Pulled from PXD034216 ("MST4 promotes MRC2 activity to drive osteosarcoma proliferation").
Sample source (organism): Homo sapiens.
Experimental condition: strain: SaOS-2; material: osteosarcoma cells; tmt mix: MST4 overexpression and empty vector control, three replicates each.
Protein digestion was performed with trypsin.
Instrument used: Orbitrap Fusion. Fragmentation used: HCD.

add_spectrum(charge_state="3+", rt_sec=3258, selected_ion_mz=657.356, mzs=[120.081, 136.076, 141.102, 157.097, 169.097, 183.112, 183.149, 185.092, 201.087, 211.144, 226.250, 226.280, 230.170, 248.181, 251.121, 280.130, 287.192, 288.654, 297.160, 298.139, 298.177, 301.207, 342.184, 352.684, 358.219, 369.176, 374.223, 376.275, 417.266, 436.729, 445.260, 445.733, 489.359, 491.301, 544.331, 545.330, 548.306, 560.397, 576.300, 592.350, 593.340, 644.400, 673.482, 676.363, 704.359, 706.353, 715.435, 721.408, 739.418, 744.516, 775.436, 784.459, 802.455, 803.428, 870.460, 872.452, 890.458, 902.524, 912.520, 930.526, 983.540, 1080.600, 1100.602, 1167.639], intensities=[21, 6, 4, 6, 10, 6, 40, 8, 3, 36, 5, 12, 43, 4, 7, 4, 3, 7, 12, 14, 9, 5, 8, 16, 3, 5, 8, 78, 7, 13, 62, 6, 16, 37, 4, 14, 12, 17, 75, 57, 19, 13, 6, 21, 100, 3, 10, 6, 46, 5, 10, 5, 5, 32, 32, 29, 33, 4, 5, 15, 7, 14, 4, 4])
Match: [TMT6plex]-GSAMQVSPLMFTDK[TMT6plex]
Assignment confidence: 0.99
Mods: a TMT 6/10/11-plex tag on the N-terminus and a TMT 6/10/11-plex tag on K14
Chemical formula: C81[13C]8H146N18[15N]2O25S2
Explained intensity: 75%
Cleavages seen: 13 of 13
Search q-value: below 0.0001
Protein match: Lipopolysaccharide-responsive and beige-like anchor protein (LRBA, P50851)
Location: 2490-2503
Order not fixed by the main ion series: none
Identified fragments: 376.275 y1; 491.301 y2; 592.350 y3; 739.418 y4; 870.460 y5; 983.540 y6; 1080.600 y7; 1167.639 y8; 287.192 b1; 374.223 b2; 445.260 b3; 576.300 b4; 704.359 b5; 803.428 b6; 890.458 b7; 1100.602 b9; 721.408 y4-H2O; 872.452 b7-H2O; 417.266 a3; 548.306 a4; 676.363 a5; 775.436 a6; 157.097 internal SP-CO; 183.149 internal PL-CO; 185.092 internal SP; 211.144 internal PL; 298.177 internal SPL; 342.184 internal PLM; 120.081 imm. F; 230.170 cleaved tag